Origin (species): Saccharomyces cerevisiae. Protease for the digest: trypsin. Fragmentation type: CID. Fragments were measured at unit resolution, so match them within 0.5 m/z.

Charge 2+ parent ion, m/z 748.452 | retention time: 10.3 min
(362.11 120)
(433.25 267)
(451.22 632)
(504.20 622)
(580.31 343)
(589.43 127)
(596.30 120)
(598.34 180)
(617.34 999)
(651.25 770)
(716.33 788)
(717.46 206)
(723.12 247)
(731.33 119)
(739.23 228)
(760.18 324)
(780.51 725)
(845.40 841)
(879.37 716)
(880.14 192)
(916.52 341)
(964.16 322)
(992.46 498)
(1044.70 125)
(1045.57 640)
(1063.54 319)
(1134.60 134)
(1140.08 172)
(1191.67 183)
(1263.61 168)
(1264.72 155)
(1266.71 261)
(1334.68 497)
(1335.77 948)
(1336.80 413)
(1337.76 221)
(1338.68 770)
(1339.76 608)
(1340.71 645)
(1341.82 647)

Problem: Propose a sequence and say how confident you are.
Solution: (itraq8)-GAAIVEAEK(itraq8) (99%)

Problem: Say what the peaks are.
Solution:
b1: 362.11
b2 or y1-H2O: 433.25
y1: 451.22
b3: 504.20
y2: 580.31
b4: 617.34
y3: 651.25
b5: 716.33
b5 iso1: 717.46
precursor-H2O++: 739.23
y4: 780.51
b6: 845.40
y5: 879.37
b7: 916.52
y6: 992.46
b8: 1045.57
y7: 1063.54
y8: 1134.60

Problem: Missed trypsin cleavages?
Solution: No missed sites.

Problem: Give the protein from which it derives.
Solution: Cell membrane protein YLR413W (YLR413W, Q06689), residues 639 to 647.